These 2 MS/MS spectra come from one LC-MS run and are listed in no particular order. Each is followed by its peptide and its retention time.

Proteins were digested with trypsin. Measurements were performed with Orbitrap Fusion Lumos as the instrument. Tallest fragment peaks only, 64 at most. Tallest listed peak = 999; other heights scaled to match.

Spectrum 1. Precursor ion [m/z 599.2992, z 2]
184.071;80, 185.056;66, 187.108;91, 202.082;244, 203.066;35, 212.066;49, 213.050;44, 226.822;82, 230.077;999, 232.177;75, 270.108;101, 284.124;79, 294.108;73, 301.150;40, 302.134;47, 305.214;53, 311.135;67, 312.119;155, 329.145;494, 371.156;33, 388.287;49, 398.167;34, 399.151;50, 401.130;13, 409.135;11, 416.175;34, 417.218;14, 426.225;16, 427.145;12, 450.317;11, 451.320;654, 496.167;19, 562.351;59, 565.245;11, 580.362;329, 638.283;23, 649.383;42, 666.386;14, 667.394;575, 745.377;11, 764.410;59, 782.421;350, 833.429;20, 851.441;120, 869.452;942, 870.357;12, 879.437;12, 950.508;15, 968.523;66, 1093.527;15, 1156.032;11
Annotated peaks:
mz,ion
451.32,y1
580.36,y2
667.39,y3
782.42,y4
869.45,y5
968.52,y6
230.08,b2
329.15,b3
416.18,b4
562.35,y2-18
649.38,y3-18
764.41,y4-18
851.44,y5-18
426.23,y5-18^2
950.51,y6-18
212.07,b2-18
213.05,b2-17
311.14,b3-18
312.12,b3-17
398.17,b4-18
399.15,b4-17
202.08,a2
301.15,a3
185.06,int. SD-18
187.11,int. VS
203.07,int. SD
284.12,int. DVS-18
302.13,int. DVS
305.21,whole tag
Top hit: NDVSDSEK(tmtpro)
Estimated confidence: 99%
Retention time: 25.4 min

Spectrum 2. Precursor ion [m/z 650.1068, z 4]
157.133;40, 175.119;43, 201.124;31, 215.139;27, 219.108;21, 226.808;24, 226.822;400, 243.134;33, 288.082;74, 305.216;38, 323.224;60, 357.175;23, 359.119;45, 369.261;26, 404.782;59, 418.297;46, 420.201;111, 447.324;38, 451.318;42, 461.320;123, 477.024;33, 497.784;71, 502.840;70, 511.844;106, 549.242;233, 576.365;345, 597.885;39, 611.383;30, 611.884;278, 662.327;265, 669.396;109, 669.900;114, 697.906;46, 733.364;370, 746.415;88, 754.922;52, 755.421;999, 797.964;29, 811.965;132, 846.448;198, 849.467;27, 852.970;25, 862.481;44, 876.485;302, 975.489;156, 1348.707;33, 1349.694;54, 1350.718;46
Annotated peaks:
mz,ion
175.12,y1
420.20,y3
549.24,y4
662.33,y5
733.36,y6
846.45,y7
975.49,y8
369.26,b1^2
404.78,b2^2
461.32,b3^2
511.84,b4^2
576.37,b5^2
611.88,b6^2
669.40,b7^2
697.91,b8^2
755.42,b9^2
811.97,b10^2
876.49,b11^2
502.84,b4-18^2
746.42,b9-18^2
215.14,int. LT
243.13,int. IE
288.08,int. N(deam)GD
357.18,int. IEN
359.12,int. AN(deam)GD
305.22,whole tag
669.90,b7^2 13C
Top hit: (tmtpro)-K(tmtpro)ALTEAN(deam)GDIELAIENMR
Estimated confidence: 99%
Retention time: 78.3 min